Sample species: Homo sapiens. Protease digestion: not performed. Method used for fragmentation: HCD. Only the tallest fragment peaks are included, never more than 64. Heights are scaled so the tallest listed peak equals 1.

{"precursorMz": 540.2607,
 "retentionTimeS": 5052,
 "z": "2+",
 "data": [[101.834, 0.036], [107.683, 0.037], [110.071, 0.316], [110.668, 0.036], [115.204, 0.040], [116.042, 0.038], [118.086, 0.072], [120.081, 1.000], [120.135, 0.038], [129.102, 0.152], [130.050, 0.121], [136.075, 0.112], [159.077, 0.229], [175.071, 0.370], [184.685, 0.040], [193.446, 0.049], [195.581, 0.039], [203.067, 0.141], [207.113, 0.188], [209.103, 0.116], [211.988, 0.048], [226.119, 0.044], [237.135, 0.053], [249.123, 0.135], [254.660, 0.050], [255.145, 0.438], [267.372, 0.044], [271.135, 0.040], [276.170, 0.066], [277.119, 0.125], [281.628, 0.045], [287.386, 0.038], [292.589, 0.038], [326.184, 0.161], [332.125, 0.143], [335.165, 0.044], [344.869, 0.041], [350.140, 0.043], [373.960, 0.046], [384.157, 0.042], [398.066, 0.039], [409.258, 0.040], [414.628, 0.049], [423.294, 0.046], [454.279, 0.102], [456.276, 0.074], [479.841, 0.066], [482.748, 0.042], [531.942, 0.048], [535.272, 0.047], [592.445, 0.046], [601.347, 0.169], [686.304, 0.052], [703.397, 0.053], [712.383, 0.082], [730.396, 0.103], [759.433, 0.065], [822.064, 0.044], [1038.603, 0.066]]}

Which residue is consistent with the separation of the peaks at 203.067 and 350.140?
The residue mass of phenylalanine (F) is 147.068, which matches the gap of 147.073.

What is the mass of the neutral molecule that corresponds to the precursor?
Mass (neutral) 1078.507 Da, computed as (m/z − 1.00728) × 2.

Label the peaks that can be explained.
118.086 y_1 +V, 255.145 y_2 +H, 326.184 y_3 +A, 454.279 y_4 +K, 601.347 y_5 +F, 730.396 y_6 +E, 482.748 y_8++ +SF, 203.067 b_2 +DS, 350.140 b_3 +F, 237.135 y_2-H2O, 712.383 y_6-H2O, 332.125 b_3-H2O, 175.071 a_2, 209.103 internal-AH, 249.123 internal-FE-CO, 276.170 internal-FK, 277.119 internal-FE, 110.071 immonium H, 120.081 immonium F

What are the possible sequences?
DSFEFKAHV, 99%

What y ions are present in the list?
y1, y2, y3, y4, y5, y6 and y8.